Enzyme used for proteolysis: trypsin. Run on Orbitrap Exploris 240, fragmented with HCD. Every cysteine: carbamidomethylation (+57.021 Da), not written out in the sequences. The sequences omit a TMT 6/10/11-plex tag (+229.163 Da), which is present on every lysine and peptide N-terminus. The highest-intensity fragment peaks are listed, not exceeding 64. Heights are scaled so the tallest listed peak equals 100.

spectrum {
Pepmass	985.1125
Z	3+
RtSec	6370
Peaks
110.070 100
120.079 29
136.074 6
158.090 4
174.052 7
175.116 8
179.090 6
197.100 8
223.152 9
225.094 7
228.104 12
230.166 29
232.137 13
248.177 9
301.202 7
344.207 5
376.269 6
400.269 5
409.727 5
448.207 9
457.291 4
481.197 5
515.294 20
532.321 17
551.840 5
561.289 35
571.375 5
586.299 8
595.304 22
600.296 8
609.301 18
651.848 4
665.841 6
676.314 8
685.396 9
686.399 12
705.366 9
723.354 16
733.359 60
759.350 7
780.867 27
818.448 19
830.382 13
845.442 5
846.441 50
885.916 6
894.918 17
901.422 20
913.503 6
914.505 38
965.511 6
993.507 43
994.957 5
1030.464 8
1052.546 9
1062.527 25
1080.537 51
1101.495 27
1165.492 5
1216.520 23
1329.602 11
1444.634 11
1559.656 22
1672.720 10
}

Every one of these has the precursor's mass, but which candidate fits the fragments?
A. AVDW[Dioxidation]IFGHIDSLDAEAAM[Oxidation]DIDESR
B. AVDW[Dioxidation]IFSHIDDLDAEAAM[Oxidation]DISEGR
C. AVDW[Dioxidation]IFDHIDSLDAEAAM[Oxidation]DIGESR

AVDW[Dioxidation]IFSHIDDLDAEAAM[Oxidation]DISEGR, candidate B. How many b and y ions match? 7 for A, 19 for B and 14 for C.

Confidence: 0.90
Interpreted peaks: 110.070: imm(H) | 120.079: imm(F) | 158.090: y1-NH3+ | 175.116: y1+ | 197.100: int SH-CO | 225.094: int SH | 230.166: intact tag | 232.137: y2+ | 301.202: b1+ | 400.269: b2+ | 448.207: y4+ | 481.197: int HIDD | 515.294: b3+ | 561.289: y5+ | 600.296: b8-H2O++ | 609.301: b8++ | 665.841: b9++ | 676.314: y6+ | 705.366: a4+ | 723.354: b10++ | 733.359: b4+ | 759.350: y7-CH4SO+ | 780.867: b11++ | 818.448: a5+ | 830.382: y8-CH4SO+ | 846.441: b5+ | 885.916: b13-H2O++ | 894.918: b13++ | 901.422: y9-CH4SO+ | 965.511: a6+ | 993.507: b6+ | 994.957: b15++ | 1030.464: y10-CH4SO+ | 1052.546: a7+ | 1062.527: b7-H2O+ | 1080.537: b7+ | 1101.495: y11-CH4SO+ | 1165.492: y11+ | 1216.520: y12-CH4SO+ | 1329.602: y13-CH4SO+ | 1444.634: y14-CH4SO+ | 1559.656: y15-CH4SO+